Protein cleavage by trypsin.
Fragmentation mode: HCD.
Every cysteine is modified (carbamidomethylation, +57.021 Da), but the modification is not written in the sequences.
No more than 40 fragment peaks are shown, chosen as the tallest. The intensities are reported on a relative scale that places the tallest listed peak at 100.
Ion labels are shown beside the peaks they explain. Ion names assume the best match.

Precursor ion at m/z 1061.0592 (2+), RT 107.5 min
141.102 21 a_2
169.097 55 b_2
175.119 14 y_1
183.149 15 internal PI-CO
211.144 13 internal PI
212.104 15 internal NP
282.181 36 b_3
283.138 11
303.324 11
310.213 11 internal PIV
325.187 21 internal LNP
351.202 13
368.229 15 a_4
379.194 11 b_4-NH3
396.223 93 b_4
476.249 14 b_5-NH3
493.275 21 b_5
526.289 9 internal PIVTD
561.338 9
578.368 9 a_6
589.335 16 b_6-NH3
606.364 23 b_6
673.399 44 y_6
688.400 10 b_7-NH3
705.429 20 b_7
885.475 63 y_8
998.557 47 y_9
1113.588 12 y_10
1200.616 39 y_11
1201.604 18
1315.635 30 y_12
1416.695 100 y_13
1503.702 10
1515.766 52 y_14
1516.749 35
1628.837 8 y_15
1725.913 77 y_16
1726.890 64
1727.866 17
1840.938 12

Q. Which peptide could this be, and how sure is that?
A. PALNPIVTDSDLPDSQVLAR
Probability correct: 99%
Close rivals: none in contention

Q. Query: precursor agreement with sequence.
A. Theoretical m/z 1061.0630; mass error -3.5 ppm.

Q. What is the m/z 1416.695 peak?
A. m/z 1416.695 is y_13: the last 13 residues (TDSDLPDSQVLAR), charge 1+.

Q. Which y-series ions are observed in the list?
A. y1, y6, y8, y9, y10, y11, y12, y13, y14, y15 and y16.

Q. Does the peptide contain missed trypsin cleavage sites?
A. Missed sites: 0.